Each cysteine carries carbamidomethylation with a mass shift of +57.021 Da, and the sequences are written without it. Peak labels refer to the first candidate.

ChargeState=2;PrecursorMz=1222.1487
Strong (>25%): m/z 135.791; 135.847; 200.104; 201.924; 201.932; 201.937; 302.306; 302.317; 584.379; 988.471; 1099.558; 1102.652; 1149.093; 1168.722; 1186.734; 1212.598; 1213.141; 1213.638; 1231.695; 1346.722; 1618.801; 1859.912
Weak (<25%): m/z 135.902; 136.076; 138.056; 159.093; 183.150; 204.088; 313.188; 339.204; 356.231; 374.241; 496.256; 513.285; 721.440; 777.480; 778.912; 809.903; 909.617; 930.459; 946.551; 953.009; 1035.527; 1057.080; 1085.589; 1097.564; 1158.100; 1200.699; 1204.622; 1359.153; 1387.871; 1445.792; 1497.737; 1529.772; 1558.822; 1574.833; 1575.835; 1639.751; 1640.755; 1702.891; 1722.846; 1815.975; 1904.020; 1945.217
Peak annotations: 584.379 (y5), 1213.638 (p-NH3 2+), 1231.695 (y10), 1859.912 (b16), 1212.598 (b11), 1099.558 (b19 2+), 1149.093 (b20 2+), 1346.722 (y11), 1102.652 (y9), 1213.141 (p-H2O 2+), 1497.737 (b13), 1085.589 (y19 2+), 946.551 (y8), 1575.835 (y13 M+1), 1702.891 (y14), 1722.846 (b15), 1574.833 (y13), 374.241 (y3), 1057.080 (y18 2+), 1815.975 (y15), 1445.792 (y12), 1097.564 (b10), 778.912 (y13-H2O 2+), 721.440 (y6), 339.204 (internal PLQ), 356.231 (y3-H2O), 1035.527 (b18 2+), 159.093 (imm W), 930.459 (b16 2+)
ID: WSGPLSLQEVDERPQHPLQVK
How sure: 0.99
Molecular formula: C109H171N31O33
Precursor error: +7.1 ppm
Protein match: Phosphatidylethanolamine-binding protein 1 (PEBP1, P13696)
Residues: 8-28
Protein's organism: Bos taurus
Measured neutral mass: 2442.283 Da

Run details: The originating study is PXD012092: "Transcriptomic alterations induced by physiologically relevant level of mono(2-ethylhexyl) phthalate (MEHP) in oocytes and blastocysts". The sample under study is from Bos taurus. Cleavage enzyme: trypsin. Which instrument? Q Exactive.